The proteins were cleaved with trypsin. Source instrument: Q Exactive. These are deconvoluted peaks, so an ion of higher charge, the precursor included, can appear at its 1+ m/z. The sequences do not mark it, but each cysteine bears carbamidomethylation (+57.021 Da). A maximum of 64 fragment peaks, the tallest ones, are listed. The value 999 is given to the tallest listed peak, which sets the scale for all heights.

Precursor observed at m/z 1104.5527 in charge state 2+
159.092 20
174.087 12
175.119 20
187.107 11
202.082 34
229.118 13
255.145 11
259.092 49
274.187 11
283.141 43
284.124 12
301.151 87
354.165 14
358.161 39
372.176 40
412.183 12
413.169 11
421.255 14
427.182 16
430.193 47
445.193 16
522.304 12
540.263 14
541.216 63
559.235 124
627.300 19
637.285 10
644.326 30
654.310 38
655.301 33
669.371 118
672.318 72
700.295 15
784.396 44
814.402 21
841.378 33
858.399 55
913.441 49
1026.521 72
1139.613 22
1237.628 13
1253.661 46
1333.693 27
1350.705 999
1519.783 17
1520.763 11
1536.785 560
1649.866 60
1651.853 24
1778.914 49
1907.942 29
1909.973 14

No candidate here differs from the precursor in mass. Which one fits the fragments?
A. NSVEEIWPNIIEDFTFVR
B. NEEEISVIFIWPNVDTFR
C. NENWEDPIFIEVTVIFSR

Answer A: NSVEEIWPNIIEDFTFVR. For the b and y ions, the match counts are 21 for A, 1 for B and 2 for C.

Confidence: near certain
Peaks accounted for: 175.12 [y1]; 274.19 [y2]; 421.26 [y3]; 522.30 [y4]; 669.37 [y5]; 784.40 [y6]; 913.44 [y7]; 1026.52 [y8]; 1139.61 [y9]; 1253.66 [y10]; 1350.71 [y11]; 1536.79 [y12]; 1649.87 [y13]; 1778.91 [y14]; 1907.94 [y15]; 202.08 [b2]; 301.15 [b3]; 430.19 [b4]; 559.24 [b5]; 672.32 [b6]; 858.40 [b7]; 283.14 [b3-H2O]; 284.12 [b3-NH3]; 412.18 [b4-H2O]; 413.17 [b4-NH3]; 654.31 [b6-H2O]; 655.30 [b6-NH3]; 841.38 [b7-NH3]; 174.09 [a2]; 644.33 [a6]; 187.11 [internal-SV]; 229.12 [internal-VE]; 259.09 [internal-EE]; 354.17 [internal-EEI-H2O]; 358.16 [internal-VEE]; 372.18 [internal-EEI]; 445.19 [internal-SVEE]; 159.09 [Imm-W]